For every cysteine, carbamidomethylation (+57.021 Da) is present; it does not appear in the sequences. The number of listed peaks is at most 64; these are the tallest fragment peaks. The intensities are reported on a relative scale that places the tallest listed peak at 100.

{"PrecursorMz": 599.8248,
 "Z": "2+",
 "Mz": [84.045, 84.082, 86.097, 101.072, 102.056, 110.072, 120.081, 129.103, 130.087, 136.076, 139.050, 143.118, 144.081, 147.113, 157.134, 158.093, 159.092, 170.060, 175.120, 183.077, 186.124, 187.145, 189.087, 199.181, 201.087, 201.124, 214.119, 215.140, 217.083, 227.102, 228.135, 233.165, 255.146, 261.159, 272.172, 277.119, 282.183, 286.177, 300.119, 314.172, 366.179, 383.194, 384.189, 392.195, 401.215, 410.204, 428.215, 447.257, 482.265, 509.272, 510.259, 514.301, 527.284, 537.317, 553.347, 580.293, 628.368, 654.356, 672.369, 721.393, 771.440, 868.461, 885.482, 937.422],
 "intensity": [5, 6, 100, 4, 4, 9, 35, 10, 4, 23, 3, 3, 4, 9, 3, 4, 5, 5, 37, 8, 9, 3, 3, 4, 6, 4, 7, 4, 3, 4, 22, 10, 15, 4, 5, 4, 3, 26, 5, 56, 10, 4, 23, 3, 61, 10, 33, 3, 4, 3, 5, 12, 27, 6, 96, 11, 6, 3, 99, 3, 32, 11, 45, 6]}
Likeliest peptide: [Formyl]-TALNVASIPER
Match probability: 80%
Also possible: T[Formyl]ALNVASIPER (prob. 5%)
These differ only in where the modification sits.
Protein: Glutamate dehydrogenase (SMACR_07546, A0A8S9A0U9); Residues: 35-45; Neutral mass: 1197.635 Da
What each peak is (top candidate): 84.045 = immonium E-H2O, 86.097 = immonium L/I, 102.056 = a1, 158.093 = y1-NH3, 175.120 = y1, 183.077 = b2-H2O, 186.124 = int NV-CO, 201.087 = b2, 201.124 = int SI, 214.119 = int NV, 227.102 = int PE, 228.135 = int LN, 286.177 = a3, 314.172 = b3, 384.189 = y3-NH3, 401.215 = y3, 410.204 = b4-H2O, 428.215 = b4, 509.272 = b5-H2O, 510.259 = b5-NH3, 514.301 = y4, 527.284 = b5, 654.356 = y6-H2O, 672.369 = y6, 771.440 = y7, 868.461 = y8-NH3, 885.482 = y8

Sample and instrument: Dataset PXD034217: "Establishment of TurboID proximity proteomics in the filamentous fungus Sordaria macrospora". Sample species: Sordaria macrospora. The sample: material: mycelium; medium: Sordaria Westergaard's medium with 50 nM biotin and 40 mg/L arginine; time: 4 days growth; treatment: biotin boost 10 µM, 30 min; extract: biotin affinity purification (Strep-Tactin). Proteins were subjected to digestion with trypsin. Acquired on Q Exactive HF. Where isotope peaks gave a fragment's charge, it was converted to its singly charged m/z.